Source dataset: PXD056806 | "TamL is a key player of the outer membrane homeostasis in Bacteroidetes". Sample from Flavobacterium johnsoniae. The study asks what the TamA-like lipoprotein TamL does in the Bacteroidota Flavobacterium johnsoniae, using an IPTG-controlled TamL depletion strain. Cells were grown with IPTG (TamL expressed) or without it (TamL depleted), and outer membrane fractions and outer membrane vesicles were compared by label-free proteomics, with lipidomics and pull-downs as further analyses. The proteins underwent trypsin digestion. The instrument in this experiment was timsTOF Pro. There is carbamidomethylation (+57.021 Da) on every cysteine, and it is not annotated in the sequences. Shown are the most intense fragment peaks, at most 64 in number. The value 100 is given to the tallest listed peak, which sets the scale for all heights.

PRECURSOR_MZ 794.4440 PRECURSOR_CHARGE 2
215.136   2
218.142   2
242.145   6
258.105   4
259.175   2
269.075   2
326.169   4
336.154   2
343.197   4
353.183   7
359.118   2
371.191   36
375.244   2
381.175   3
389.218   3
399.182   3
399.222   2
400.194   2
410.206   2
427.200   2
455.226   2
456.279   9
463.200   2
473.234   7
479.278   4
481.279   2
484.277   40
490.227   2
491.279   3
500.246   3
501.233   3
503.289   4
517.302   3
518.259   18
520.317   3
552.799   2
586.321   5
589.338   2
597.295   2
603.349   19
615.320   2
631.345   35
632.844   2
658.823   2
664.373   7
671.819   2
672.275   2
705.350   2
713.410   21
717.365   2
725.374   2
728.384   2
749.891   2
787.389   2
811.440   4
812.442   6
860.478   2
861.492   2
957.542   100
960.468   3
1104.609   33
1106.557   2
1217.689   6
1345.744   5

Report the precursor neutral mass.
Neutral mass = 2 × (m/z − 1.00728) = 1586.873 Da.

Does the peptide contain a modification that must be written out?
None to report.

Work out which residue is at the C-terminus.
That is lysine (K).

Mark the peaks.
a2 at 215.14 | int. EQ at 258.11 | int. PVE at 326.17 | a3 at 343.20 | b3-H2O at 353.18 | b3 at 371.19 | int. QLF at 389.22 | a4 at 456.28 | y8++ at 479.28 | b4 at 484.28 | y4 at 517.30 | int. EQLF at 518.26 | y9++ at 552.80 | a5 at 603.35 | b5 at 631.35 | y11-H2O++ at 664.37 | y6 at 713.41 | b6 at 728.38 | y7 at 860.48 | y8 at 957.54 | y9 at 1104.61 | y10 at 1217.69 | y11 at 1345.74

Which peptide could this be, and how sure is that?
IEQLFPFPVEQIK
Estimated probability: 99%
Next best: nothing close